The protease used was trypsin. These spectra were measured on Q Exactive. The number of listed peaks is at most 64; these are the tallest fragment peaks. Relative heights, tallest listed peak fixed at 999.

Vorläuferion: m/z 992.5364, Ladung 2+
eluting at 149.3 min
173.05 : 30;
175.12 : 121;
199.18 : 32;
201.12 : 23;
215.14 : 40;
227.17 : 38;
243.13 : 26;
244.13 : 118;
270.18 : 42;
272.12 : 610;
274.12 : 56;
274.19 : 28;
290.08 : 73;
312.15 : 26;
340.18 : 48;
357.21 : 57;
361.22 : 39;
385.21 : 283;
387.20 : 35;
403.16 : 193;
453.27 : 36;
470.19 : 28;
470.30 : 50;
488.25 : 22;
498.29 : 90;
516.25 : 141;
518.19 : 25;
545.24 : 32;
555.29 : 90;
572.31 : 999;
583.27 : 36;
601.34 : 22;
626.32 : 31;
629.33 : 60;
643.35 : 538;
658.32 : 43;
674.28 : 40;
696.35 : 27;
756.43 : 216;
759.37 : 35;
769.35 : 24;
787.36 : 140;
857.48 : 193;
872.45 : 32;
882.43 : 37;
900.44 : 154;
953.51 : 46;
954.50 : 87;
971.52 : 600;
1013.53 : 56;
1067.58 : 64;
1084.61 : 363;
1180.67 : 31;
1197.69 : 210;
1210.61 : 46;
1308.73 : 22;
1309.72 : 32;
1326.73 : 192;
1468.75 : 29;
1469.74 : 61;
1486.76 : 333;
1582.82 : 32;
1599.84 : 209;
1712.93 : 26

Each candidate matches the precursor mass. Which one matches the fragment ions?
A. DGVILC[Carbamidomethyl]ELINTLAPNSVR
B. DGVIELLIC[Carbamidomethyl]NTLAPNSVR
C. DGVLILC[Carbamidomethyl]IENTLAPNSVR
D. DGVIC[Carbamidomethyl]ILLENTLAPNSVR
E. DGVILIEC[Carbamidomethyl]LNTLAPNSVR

Answer: A

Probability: 90%
Peaks accounted for: 175.12 -> y1; 274.19 -> y2; 361.22 -> y3; 572.31 -> y5; 643.35 -> y6; 756.43 -> y7; 857.48 -> y8; 971.52 -> y9; 1084.61 -> y10; 1197.69 -> y11; 1326.73 -> y12; 1486.76 -> y13; 1599.84 -> y14; 1712.93 -> y15; 173.05 -> b2; 272.12 -> b3; 385.21 -> b4; 498.29 -> b5; 658.32 -> b6; 787.36 -> b7; 900.44 -> b8; 1013.53 -> b9; 555.29 -> y5-NH3; 626.32 -> y6-NH3; 953.51 -> y9-H2O; 954.50 -> y9-NH3; 1067.58 -> y10-NH3; 1180.67 -> y11-NH3; 1308.73 -> y12-H2O; 1309.72 -> y12-NH3; 1468.75 -> y13-H2O; 1469.74 -> y13-NH3; 1582.82 -> y14-NH3; 769.35 -> b7-H2O; 882.43 -> b8-H2O; 1210.61 -> b11-H2O; 244.13 -> a3; 357.21 -> a4; 470.30 -> a5; 759.37 -> a7; 872.45 -> a8; 199.18 -> int IL-CO; 215.14 -> int TL; 227.17 -> int IL; 243.13 -> int EL; 270.18 -> int GVI; 274.12 -> int LC[Carbamidomethyl]; 290.08 -> int C[Carbamidomethyl]E; 387.20 -> int ILC[Carbamidomethyl]; 403.16 -> int LC[Carbamidomethyl]E; 516.25 -> int ILC[Carbamidomethyl]E